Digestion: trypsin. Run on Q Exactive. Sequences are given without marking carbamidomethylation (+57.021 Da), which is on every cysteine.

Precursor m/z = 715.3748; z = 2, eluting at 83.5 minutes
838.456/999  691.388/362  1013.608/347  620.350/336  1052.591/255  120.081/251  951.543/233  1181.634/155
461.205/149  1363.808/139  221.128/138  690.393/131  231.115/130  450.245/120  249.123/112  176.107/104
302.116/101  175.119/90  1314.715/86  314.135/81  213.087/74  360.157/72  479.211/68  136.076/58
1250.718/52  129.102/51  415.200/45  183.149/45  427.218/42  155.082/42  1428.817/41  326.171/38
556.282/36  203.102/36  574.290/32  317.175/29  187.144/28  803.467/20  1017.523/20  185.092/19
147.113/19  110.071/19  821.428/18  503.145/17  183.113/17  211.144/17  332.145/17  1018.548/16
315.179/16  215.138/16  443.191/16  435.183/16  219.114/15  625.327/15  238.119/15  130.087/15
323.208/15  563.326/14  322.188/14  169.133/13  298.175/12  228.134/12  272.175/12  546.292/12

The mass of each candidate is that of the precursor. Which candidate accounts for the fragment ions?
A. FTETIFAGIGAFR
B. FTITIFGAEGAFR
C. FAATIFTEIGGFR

Candidate A: FTETIFAGIGAFR.

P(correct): 0.99
Peak identities: 175.119 y1, 322.188 y2, 450.245 y4, 563.326 y5, 620.350 y6, 691.388 y7, 838.456 y8, 951.543 y9, 1052.591 y10, 1181.634 y11, 249.123 b2, 479.211 b4, 821.428 y8-NH3, 231.115 b2-H2O, 360.157 b3-H2O, 461.205 b4-H2O, 574.290 b5-H2O, 221.128 a2, 187.144 internal TI-CO, 215.138 internal TI, 219.114 internal FA, 228.134 internal GIG, 314.135 internal TET-H2O, 332.145 internal TET, 120.081 Imm-F
Another precursor seems to contribute: IPGM(+15.99)PLLPGTLFR, 2+, precursor 714.41. Ions: 211.144 b2, 415.200 b4, 690.393 y6, 1013.608 y9, 1314.715 y12